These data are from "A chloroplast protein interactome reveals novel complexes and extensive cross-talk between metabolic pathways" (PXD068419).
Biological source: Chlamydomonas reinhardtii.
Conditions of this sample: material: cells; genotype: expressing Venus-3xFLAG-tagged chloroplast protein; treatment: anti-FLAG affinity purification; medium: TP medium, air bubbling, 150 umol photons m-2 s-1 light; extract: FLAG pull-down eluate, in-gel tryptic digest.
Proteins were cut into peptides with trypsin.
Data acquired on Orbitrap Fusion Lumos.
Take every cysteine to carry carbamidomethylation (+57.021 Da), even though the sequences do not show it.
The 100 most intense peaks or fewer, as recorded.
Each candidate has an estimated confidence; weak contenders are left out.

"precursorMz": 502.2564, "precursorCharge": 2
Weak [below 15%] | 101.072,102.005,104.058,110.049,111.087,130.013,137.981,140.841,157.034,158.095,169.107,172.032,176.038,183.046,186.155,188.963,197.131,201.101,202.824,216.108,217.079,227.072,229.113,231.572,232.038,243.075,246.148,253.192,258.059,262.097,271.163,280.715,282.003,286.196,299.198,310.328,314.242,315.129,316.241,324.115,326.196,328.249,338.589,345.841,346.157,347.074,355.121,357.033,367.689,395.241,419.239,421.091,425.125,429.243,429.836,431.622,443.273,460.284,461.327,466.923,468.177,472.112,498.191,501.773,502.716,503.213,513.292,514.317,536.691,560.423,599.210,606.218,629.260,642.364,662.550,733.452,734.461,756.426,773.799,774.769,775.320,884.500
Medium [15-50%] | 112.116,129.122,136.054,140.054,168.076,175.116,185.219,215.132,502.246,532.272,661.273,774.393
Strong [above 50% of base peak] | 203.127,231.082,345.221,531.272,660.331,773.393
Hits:
#1 TELEADVAR	near certain
Calculated mass: 1002.4982 Da
Protein: Midasin (CHLRE_03g161800v5, A0A2K3DWG3)
Neutral mass: 1002.498 Da
Order not fixed by the main ion series: T1-E2, A5-D6
Fragment assignments: y7 (773.393); y3 (345.221); y6 (660.331); y5 (531.272); y1 (175.116); y7 isotope (774.393); y5 isotope (532.272); precursor 2+ (502.246); y2 (246.148); y5-H2O (513.292); y1-NH3 (158.095)